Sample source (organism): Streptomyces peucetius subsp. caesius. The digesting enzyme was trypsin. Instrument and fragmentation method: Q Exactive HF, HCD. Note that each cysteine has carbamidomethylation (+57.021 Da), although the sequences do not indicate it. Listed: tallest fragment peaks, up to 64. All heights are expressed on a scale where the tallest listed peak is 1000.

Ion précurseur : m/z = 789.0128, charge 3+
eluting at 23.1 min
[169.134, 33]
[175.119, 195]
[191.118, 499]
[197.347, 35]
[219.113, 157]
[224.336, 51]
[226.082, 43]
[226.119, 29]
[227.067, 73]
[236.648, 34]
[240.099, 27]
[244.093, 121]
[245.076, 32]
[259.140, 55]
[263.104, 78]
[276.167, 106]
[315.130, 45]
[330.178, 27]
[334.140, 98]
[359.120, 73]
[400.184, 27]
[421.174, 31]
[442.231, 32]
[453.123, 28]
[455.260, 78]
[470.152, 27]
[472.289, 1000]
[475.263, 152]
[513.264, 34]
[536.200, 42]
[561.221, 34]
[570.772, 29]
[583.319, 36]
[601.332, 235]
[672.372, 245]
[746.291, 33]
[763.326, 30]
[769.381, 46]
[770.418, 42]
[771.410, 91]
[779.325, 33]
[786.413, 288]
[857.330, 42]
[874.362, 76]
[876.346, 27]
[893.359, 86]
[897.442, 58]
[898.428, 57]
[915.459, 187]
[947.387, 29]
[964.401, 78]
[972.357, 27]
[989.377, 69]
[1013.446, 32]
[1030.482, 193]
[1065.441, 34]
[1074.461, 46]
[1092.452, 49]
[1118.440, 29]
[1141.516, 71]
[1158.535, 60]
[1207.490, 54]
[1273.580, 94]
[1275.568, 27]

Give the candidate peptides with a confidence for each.
* AFDSDKDNAQDQDENAEPVTR (near certain)

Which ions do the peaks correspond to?
y1: 175.119
a2: 191.118
b2: 219.113
int. DE-H2O: 227.067
y4(2+): 236.648
int. QD: 244.093
int. DE: 245.076
y2-NH3: 259.140
int. FD: 263.104
y2: 276.167
int. AQD: 315.130
b3: 334.140
int. DQD: 359.120
b4: 421.174
y4-NH3: 455.260
y4: 472.289
b5: 536.200
y10-H2O(2+): 570.772
y5-H2O: 583.319
y5: 601.332
y6: 672.372
y7-NH3: 769.381
b7: 779.325
y7: 786.413
b8-NH3: 876.346
b8: 893.359
y8-H2O: 897.442
y8-NH3: 898.428
y8: 915.459
b9: 964.401
y9-NH3: 1013.446
y9: 1030.482
y19-NH3(2+): 1065.441
b10-H2O: 1074.461
b10: 1092.452
y10-NH3: 1141.516
y10: 1158.535
b11: 1207.490
y11: 1273.580

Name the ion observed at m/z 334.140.
m/z 334.140 is identified as b3, representing the first 3 residues (AFD), charge 1+.